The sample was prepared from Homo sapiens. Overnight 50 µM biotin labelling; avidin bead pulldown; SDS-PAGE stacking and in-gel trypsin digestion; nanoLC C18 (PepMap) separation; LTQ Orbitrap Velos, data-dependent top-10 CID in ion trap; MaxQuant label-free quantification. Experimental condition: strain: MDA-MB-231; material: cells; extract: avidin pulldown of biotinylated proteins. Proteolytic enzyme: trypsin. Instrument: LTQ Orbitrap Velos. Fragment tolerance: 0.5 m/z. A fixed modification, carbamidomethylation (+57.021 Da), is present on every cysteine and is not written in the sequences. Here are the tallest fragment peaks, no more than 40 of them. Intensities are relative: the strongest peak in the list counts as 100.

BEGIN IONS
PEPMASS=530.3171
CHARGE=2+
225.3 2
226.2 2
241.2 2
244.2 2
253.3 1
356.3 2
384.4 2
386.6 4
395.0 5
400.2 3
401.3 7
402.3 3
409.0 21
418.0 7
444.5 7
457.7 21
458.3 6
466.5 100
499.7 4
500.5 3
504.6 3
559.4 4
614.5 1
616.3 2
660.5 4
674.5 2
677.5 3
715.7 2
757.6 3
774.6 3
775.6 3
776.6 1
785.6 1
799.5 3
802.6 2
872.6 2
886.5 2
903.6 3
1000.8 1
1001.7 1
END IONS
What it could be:
- RTSTLTRPK (prob. 99%)
Formula: C44H82N16O14
Bonds covered: 6 of 8
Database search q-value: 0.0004
Protein: SH3 and PX domain-containing protein 2A (SH3PXD2A, Q5TCZ1)
Protein's organism: Homo sapiens
Measured neutral mass: 1058.620 Da
Marked peaks: b7++ 409.0; b8++ 457.7; b5 559.4; b6 660.5; b7-NH3 799.5; y7 802.6; y8 903.6